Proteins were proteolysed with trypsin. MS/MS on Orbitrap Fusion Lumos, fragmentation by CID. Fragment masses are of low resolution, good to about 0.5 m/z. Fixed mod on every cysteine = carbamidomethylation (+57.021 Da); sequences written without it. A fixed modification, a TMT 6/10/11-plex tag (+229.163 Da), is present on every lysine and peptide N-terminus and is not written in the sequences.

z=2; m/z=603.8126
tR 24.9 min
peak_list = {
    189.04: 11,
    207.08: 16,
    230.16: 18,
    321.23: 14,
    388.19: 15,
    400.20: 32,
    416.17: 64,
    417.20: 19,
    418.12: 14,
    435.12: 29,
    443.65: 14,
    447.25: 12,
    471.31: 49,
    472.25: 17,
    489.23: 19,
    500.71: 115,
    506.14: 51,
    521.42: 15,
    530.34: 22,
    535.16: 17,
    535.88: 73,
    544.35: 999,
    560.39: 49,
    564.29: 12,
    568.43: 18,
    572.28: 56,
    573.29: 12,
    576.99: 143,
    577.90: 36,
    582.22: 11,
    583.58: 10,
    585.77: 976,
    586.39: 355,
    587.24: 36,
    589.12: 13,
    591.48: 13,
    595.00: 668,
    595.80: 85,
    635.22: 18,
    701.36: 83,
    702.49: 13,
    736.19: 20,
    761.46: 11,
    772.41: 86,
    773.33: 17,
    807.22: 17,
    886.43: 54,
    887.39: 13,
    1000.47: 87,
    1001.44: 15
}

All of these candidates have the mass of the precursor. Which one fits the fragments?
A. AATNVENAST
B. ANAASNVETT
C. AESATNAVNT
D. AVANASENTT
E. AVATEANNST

E - AVATEANNST.

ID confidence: 99%
Ions assigned:
400.20 → b2
435.12 → y4
471.31 → b3
472.25 → b3 isotope
506.14 → y5
544.35 → a4
572.28 → b4
573.29 → b4 isotope
595.00 → prec-H2O^2+
701.36 → b5
702.49 → b5 isotope
736.19 → y7
772.41 → b6
773.33 → b6 isotope
886.43 → b7
887.39 → b7 isotope
1000.47 → b8
1001.44 → b8 isotope